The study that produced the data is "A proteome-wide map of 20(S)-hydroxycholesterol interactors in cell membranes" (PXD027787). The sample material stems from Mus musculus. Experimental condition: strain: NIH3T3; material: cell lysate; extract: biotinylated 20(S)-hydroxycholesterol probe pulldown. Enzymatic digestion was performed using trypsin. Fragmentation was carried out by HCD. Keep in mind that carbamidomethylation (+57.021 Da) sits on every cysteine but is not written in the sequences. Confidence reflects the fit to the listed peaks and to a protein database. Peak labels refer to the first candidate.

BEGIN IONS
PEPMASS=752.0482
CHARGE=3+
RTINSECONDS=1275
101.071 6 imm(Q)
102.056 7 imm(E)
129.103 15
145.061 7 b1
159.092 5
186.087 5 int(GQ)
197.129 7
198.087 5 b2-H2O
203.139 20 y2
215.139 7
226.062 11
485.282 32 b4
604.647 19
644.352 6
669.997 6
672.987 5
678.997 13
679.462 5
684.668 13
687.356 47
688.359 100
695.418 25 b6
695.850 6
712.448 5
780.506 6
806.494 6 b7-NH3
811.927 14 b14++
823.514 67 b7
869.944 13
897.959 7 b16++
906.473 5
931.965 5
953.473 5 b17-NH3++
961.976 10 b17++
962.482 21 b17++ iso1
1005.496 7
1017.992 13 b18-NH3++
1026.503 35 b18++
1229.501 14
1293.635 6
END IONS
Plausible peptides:
* [+43.0058]-TALRPLKPSENKEDDGQEIA | about even